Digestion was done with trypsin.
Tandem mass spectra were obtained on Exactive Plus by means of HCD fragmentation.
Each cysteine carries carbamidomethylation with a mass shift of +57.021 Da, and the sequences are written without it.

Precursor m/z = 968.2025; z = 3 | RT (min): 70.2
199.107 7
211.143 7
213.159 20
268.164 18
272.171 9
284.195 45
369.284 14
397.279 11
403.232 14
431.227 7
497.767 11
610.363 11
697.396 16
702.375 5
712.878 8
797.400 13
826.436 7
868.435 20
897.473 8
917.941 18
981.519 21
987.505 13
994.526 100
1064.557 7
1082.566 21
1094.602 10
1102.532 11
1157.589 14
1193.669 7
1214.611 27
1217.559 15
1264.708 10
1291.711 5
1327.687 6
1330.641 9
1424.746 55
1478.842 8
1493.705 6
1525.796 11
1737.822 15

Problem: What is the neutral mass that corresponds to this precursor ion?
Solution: Mass (neutral) 2901.586 Da, computed as (m/z − 1.00728) × 3.

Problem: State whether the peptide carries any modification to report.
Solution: Nope.

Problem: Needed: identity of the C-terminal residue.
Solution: Arginine, R.

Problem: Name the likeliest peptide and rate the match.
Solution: VLAIPDDKEIVAITPLGYPAESPVAAPR
Match confidence: 99%
Alternatives: none in contention

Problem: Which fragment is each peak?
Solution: 199.107 -> internal TP | 211.143 -> internal IP | 213.159 -> b2 | 268.164 -> internal PLG | 272.171 -> y2 | 284.195 -> b3 | 369.284 -> a4 | 397.279 -> b4 | 431.227 -> internal PLGY | 497.767 -> y10++ | 610.363 -> y6 | 697.396 -> y7 | 712.878 -> y14++ | 826.436 -> y8 | 897.473 -> y9 | 981.519 -> b9 | 994.526 -> y10 | 1094.602 -> b10 | 1157.589 -> y11 | 1193.669 -> b11 | 1214.611 -> y12 | 1264.708 -> b12 | 1327.687 -> y13 | 1424.746 -> y14 | 1478.842 -> b14 | 1525.796 -> y15